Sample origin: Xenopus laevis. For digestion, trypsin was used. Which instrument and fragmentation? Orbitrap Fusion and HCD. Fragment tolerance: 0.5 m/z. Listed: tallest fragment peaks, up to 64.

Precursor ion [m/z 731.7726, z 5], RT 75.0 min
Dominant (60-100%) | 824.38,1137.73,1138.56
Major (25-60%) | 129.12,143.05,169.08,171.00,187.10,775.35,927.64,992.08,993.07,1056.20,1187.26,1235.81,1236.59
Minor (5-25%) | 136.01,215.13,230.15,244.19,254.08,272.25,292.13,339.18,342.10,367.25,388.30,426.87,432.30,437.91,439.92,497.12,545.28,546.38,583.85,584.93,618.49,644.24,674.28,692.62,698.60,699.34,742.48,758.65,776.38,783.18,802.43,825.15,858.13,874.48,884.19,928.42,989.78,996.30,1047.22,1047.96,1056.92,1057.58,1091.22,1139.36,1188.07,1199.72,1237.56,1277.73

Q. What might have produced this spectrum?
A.
1. VATIGTKPDSNTPVYQESYERMEALVTELKER (99%)

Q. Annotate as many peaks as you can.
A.
1137.73,y18²⁺
824.38,y20³⁺
992.08,y16²⁺
1056.20,y17²⁺
1235.81,y20²⁺
775.35,y6
927.64,y15²⁺ or b25³⁺
171.00,b2
143.05,a2
1187.26,y19²⁺
136.01,imm(Y)
272.25,b3 or b6²⁺
545.28,y4
776.38,y6 13C
254.08,b3-H2O
388.30,y6²⁺
884.19,y14²⁺ or b24-H2O³⁺
674.28,y5
874.48,y7
244.19,a3
802.43,y13²⁺
432.30,y3
546.38,y4 13C
437.91,y7²⁺
367.25,b4-H2O

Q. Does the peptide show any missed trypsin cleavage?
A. The sequence shows 2: after R21 and K30.